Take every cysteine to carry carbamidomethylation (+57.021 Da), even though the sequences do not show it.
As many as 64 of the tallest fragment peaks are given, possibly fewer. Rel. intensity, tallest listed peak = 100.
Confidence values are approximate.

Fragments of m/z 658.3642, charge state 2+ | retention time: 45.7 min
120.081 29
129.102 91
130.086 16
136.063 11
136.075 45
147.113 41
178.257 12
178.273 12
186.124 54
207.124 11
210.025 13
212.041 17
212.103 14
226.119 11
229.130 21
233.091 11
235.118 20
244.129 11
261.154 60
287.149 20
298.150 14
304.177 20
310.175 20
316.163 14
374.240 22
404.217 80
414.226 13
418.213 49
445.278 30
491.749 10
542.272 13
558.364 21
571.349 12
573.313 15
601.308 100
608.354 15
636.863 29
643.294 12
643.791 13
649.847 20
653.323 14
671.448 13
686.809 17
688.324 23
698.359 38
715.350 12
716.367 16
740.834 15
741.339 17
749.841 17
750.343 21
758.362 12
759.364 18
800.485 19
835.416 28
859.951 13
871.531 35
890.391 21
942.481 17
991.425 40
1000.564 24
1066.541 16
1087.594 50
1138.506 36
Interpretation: (carb)-GKSEAEILAINK
Match confidence: 75%
Could also be: GK(carb)SEAEILAINK (10%)
The peaks do not settle the modification site.
Precursor neutral mass: 1314.714 Da
Peak annotations for the first candidate:
* 147.113 = y1
* 261.154 = y2
* 374.240 = y3
* 445.278 = y4
* 558.364 = y5
* 671.448 = y6
* 800.485 = y7
* 871.531 = y8
* 1000.564 = y9
* 1087.594 = y10
* 608.354 = y11++
* 229.130 = b2
* 316.163 = b3
* 758.362 = b7
* 942.481 = b9
* 129.102 = y1-H2O
* 130.086 = y1-NH3
* 244.129 = y2-NH3
* 212.103 = b2-NH3
* 298.150 = b3-H2O
* 741.339 = b7-NH3
* 649.847 = precursor-NH3++

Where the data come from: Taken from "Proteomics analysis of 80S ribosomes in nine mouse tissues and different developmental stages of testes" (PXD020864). The sample analysed here came from Mus musculus. Proteins were subjected to digestion with trypsin. For these measurements the instrument was Orbitrap Fusion Lumos and fragmentation was done by HCD.